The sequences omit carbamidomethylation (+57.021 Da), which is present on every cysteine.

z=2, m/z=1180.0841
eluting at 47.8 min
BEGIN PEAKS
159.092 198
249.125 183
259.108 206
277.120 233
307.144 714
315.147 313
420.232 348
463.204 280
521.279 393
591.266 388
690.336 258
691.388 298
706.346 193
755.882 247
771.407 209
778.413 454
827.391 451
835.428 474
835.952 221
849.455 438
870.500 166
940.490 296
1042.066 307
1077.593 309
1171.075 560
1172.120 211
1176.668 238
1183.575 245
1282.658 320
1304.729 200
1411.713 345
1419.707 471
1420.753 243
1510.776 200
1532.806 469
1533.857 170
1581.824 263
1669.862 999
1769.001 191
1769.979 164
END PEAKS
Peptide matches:
  [Acetyl]-AYWQVHLDQVEVASGLTLCK (confidence 99%)
Mods: acetylation on the N-terminus
Chemical formula: C106H163N27O32S
Calculated mass: 2358.1678 Da
Matched intensity: 71%
From protein: Cathepsin D (CTSD, P07339)
Location: 268-287
Precursor neutral mass: 2358.154 Da
Residues whose order the peaks leave open: A1-Y2, D8-Q9, V10-E11, G15-L16, C19-K20
Peaks accounted for: y2 at 307.144; y3 at 420.232; y4 at 521.279; y6 at 691.388; y7 at 778.413; y8 at 849.455; y13 at 1419.707; y14 at 1532.806; y15 at 1669.862; y15^2 at 835.428; b2 at 277.120; b3 at 463.204; b4 at 591.266; b5 at 690.336; b6 at 827.391; b9 at 1183.575; b11^2 at 706.346; b12^2 at 755.882; y17-17^2 at 940.490; b2-18 at 259.108; a2 at 249.125; precursor-18^2 at 1171.075; int(WQ) at 315.147; W immonium at 159.092

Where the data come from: Taxonomy: Homo sapiens. The protein sample was treated with trypsin for digestion. Fragmentation used: HCD.